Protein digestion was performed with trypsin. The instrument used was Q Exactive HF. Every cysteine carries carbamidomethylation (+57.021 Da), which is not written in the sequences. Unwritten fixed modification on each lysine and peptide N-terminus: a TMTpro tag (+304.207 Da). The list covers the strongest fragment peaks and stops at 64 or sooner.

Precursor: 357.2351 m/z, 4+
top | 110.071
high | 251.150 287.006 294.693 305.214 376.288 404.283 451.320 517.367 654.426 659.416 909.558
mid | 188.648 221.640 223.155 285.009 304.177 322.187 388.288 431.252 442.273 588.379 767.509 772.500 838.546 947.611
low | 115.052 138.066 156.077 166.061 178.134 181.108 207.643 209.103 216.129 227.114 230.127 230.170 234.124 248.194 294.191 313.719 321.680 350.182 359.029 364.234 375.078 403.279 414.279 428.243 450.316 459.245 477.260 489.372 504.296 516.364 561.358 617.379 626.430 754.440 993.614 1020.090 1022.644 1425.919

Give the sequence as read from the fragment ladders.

Precursor record: m/z 357.2351 | charge 4+ | neutral mass 1424.911 Da.

We read the y series from the C-terminus, starting from water plus a proton (19.018):
y1 451.320: +432.302 = K(+304.21)
y2 588.379: +137.059 = H
y3 659.416: +71.037 = A
y4 772.500: +113.084 = L/I
y5 909.558: +137.058 = H
y6 1022.644: +113.086 = L/I
Taking the last y ion from MH+ leaves 403.27 = V with the terminal +304.21

The b-ion series, read from the N-terminus, with a start of 1.007 (one proton):
b1 404.283: +403.276 = V with the terminal +304.21
b2 517.367: +113.084 = L/I
b3 654.426: +137.059 = H
b4 767.509: +113.083 = L/I
b5 838.546: +71.037 = A
Last b ion to MH+ minus water: 569.36 = a gap, perhaps H + K(+304.21)

The match is VLHLAHK (calculated mass 1424.911 Da). These steps cannot tell L from I.

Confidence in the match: firm, 99%
Peak annotations:
110.071 immonium H
404.283 b1
517.367 b2
451.320 y1
654.426 b3
305.214 cleaved tag
659.416 y3
251.150 internal LH
294.693 y2++
376.288 a1
909.558 y5
588.379 y2
223.155 internal LH-CO
772.500 y4
767.509 b4
838.546 b5
322.187 internal HLA
1022.644 y6
364.234 internal LHL
209.103 internal AH
181.108 internal AH-CO
1425.919 precursor
489.372 a2
626.430 a3
459.245 internal HLAH